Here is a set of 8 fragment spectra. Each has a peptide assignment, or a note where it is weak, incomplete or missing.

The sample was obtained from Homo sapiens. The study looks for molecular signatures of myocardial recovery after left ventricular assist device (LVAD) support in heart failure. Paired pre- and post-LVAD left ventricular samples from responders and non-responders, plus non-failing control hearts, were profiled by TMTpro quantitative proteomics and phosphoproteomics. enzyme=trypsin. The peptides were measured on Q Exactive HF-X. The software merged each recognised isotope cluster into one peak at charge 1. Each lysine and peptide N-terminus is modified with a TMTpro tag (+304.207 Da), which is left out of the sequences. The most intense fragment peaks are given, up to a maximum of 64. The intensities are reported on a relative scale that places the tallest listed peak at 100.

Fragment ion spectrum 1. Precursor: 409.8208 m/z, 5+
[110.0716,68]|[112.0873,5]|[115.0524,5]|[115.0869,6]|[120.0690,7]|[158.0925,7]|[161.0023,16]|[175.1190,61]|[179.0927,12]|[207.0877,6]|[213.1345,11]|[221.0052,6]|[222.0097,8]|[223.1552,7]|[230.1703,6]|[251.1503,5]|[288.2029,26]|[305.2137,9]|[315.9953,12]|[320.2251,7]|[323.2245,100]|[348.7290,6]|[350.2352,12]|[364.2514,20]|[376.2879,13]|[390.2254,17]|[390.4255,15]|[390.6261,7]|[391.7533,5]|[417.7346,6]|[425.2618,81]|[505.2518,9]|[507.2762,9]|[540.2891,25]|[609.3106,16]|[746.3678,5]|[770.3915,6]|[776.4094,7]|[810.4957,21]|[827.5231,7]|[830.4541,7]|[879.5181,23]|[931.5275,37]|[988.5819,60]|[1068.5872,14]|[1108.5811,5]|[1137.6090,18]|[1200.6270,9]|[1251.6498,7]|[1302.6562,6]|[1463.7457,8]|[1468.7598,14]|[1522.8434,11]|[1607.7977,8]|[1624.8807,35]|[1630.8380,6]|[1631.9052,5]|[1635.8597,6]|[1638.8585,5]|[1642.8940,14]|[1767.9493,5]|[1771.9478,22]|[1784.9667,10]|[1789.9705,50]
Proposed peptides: none found

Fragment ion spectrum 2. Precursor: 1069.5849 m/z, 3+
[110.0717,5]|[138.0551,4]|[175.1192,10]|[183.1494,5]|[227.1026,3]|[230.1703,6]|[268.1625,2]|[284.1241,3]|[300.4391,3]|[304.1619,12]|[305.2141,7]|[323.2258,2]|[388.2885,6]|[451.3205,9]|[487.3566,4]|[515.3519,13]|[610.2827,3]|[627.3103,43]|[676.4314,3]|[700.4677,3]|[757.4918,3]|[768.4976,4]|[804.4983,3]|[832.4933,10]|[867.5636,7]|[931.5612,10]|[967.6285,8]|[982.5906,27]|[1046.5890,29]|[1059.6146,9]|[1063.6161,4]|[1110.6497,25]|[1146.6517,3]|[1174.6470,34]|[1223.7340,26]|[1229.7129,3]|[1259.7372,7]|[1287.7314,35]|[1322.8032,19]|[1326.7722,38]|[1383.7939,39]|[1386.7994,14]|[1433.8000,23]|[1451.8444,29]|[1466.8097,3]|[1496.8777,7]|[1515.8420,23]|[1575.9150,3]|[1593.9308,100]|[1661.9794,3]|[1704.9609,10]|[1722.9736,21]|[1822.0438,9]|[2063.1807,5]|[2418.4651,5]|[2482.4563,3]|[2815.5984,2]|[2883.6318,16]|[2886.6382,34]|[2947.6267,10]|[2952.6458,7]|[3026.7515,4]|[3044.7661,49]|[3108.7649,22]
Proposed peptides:
1. LDPDAYLLDLYRANPHGEWVLK, outside chance
2. QIANEIPVSSNRRDEYGLPSQPK, outside chance
Different peptides fit this precursor.
Labelled peaks for the first candidate:
110.0717,imm. H
305.2141,cleaved tag
451.3205,y1
1383.7939,y9
1433.8000,b10

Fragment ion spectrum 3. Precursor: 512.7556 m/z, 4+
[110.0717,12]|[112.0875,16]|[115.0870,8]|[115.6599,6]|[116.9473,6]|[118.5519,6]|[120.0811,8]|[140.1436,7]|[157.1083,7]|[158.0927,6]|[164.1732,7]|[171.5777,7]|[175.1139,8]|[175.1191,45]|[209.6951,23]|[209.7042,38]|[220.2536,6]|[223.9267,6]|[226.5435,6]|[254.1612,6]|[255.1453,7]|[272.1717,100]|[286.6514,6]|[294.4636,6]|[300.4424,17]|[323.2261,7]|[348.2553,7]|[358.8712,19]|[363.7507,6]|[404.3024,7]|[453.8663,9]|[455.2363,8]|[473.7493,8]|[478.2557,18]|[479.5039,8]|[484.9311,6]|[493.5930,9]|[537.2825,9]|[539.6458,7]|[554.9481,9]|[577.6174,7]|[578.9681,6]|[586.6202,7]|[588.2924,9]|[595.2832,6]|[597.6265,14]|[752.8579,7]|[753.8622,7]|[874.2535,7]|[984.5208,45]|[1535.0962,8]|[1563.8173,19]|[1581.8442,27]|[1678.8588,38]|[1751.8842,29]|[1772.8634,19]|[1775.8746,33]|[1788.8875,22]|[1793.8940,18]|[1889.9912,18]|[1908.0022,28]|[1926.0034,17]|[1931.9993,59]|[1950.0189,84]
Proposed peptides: not identified

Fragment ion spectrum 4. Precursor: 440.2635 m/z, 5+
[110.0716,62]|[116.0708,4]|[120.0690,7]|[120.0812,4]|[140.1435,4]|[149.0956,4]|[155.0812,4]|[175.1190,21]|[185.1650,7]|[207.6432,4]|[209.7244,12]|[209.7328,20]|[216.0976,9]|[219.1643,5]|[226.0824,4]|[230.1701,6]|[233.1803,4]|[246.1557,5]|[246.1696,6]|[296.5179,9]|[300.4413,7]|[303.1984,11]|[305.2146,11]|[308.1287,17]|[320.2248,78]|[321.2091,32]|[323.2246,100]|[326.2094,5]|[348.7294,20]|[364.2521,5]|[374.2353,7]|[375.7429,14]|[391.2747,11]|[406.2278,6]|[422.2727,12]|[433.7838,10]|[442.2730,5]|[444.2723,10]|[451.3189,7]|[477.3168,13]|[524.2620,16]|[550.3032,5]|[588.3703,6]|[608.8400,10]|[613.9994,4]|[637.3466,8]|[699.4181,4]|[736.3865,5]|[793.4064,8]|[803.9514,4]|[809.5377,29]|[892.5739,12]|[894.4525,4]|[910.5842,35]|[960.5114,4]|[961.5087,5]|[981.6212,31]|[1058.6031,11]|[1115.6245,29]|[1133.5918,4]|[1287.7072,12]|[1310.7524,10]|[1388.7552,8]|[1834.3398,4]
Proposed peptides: not identified

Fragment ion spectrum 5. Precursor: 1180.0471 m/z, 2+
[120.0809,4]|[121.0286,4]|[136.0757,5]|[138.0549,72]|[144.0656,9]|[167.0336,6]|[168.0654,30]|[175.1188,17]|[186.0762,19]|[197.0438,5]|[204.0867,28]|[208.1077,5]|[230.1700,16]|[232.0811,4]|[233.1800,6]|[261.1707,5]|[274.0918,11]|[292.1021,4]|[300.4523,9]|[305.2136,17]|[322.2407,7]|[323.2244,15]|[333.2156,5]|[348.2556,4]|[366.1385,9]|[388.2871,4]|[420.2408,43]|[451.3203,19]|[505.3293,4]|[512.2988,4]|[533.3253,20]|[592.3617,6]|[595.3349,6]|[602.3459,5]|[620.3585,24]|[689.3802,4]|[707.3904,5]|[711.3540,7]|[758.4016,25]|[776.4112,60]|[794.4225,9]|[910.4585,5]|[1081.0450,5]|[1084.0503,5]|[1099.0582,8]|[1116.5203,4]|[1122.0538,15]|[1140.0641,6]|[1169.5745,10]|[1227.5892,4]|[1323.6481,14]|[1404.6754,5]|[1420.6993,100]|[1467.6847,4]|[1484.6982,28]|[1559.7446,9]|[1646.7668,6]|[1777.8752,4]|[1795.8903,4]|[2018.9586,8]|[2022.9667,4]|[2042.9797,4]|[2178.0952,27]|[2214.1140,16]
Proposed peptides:
1. IDSSNELISDQNHS[+79.9663]YPR, outside chance
2. IDSSNELIS[+79.9663]DQNHSYPR, outside chance
3. IDSSNELISDQNHSY[+79.9663]PR, outside chance
These differ only in where the modification sits.
Labelled peaks for the first candidate:
136.0757,imm. Y
175.1188,y1
305.2136,cleaved tag
505.3293,a2
533.3253,b2
592.3617,a3
602.3459,b3-H2O
620.3585,b3
689.3802,b4-H2O
707.3904,b4

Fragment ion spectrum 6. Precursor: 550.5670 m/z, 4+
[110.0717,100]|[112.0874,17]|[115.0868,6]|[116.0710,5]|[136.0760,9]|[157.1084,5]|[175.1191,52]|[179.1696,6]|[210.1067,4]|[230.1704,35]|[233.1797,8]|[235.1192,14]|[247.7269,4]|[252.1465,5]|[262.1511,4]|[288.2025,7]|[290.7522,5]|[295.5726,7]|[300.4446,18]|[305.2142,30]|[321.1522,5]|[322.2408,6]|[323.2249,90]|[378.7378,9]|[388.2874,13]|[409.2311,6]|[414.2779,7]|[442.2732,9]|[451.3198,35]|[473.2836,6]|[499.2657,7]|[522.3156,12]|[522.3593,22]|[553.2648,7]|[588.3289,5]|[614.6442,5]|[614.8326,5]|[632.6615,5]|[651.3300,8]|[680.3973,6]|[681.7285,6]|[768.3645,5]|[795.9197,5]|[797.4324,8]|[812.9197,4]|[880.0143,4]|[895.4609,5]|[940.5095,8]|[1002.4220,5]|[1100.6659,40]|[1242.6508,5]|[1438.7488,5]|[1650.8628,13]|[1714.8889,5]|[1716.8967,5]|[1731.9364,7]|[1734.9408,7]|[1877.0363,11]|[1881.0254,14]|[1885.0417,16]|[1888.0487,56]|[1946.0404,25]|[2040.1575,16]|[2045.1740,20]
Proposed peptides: no confident match

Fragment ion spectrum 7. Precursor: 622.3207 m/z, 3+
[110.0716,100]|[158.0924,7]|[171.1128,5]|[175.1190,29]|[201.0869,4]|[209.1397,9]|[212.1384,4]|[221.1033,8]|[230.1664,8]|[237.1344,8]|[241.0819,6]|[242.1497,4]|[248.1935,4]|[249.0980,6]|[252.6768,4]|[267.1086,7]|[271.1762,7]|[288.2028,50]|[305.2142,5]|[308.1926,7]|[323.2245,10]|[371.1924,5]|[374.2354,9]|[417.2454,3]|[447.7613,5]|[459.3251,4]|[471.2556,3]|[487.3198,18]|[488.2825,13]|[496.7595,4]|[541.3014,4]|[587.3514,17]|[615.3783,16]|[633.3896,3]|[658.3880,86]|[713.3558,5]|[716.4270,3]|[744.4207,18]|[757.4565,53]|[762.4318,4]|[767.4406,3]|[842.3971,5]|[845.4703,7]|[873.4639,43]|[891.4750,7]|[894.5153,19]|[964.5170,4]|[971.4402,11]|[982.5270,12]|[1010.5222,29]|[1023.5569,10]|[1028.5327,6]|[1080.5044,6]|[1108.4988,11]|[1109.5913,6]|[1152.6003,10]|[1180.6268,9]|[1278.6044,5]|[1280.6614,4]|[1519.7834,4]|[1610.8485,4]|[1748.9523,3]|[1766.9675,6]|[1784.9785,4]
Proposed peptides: no reliable match

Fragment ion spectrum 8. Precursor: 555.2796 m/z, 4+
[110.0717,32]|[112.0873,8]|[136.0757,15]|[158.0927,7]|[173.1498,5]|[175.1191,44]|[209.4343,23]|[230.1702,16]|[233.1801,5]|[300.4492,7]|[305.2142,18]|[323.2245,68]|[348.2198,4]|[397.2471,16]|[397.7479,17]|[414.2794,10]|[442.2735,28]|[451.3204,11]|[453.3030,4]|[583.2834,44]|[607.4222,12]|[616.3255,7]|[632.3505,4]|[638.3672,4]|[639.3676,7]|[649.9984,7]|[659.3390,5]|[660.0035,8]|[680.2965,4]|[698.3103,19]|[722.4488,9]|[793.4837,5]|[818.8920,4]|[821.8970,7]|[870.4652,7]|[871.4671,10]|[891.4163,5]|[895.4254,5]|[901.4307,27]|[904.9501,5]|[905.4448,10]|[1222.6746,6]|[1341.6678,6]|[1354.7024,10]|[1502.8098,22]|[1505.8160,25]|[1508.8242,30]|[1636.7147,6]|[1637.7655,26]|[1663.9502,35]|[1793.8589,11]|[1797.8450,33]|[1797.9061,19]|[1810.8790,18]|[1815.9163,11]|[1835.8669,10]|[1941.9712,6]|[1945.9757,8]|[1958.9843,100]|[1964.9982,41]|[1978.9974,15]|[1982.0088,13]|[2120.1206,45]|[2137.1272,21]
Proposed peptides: not identified